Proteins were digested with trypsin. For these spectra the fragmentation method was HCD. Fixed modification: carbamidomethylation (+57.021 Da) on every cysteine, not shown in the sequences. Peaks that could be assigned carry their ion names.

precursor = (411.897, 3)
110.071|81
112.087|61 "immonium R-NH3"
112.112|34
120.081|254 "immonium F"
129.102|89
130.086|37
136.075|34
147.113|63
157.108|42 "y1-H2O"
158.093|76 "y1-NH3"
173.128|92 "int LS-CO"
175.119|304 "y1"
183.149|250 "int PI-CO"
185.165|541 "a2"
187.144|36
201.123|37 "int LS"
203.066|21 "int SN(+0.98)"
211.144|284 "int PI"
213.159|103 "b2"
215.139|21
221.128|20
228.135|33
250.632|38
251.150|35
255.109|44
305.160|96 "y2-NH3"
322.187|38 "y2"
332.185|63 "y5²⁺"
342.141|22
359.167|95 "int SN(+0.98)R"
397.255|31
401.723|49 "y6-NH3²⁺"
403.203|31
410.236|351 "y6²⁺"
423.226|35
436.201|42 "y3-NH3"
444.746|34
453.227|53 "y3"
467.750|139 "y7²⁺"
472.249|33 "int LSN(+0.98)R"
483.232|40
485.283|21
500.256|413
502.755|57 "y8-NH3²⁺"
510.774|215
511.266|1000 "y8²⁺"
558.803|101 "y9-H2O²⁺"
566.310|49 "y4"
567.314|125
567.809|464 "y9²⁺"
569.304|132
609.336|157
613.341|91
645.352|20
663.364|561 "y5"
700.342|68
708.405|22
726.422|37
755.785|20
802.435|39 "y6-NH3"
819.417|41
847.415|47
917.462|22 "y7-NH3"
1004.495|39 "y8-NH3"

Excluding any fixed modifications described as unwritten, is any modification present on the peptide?
Yes. Reportable: deamidation on N4.

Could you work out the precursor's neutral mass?
1232.669 Da [(m/z − 1.00728) × 3].

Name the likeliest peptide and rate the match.
VLSN(+0.98)RPIMFR
Probability correct: 99%

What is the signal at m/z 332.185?
That peak, m/z 332.185, is y5²⁺: the last 5 residues (PIMFR), charge 2+.

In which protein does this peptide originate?
Ras GTPase-activating protein-binding protein 1 (G3BP1, Q13283, Homo sapiens), residues 394 to 403.

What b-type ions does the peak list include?
b2.